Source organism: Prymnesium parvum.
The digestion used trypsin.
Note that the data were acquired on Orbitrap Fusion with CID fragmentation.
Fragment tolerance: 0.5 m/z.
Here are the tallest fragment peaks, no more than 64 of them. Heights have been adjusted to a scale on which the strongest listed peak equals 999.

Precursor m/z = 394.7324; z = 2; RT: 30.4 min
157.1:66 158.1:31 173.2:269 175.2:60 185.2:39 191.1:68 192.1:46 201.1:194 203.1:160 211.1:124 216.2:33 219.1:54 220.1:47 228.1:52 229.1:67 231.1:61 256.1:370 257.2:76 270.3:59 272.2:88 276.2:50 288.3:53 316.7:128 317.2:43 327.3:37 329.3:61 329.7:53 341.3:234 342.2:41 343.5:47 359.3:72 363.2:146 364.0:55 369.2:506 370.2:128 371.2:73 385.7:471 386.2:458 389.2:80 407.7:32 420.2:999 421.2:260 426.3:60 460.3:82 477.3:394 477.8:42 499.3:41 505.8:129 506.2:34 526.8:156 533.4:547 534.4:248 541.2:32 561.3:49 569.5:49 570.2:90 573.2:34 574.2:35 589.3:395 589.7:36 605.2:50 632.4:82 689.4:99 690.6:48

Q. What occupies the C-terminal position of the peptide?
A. Arginine, written R.

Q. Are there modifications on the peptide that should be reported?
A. None to report.

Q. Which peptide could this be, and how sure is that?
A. VGVLGSTR
Probability: 0.99

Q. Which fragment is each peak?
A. 420.2 -> y4, 533.4 -> y5, 369.2 -> b4, 385.7 -> p-H2O++, 256.1 -> b3, 421.2 -> y4 13C, 534.4 -> y5 13C, 341.3 -> a4, 363.2 -> y3, 316.7 -> y6++, 370.2 -> b4 13C, 689.4 -> y7, 632.4 -> y6, 175.2 -> y1, 426.3 -> b5, 276.2 -> y2, 690.6 -> y7 13C

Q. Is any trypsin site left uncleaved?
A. None were missed.

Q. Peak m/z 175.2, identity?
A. The peak at m/z 175.2 is the ion y1, which here means the last residue (R), charge 1+.

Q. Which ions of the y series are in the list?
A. y1, y2, y3, y4, y5, y6 and y7.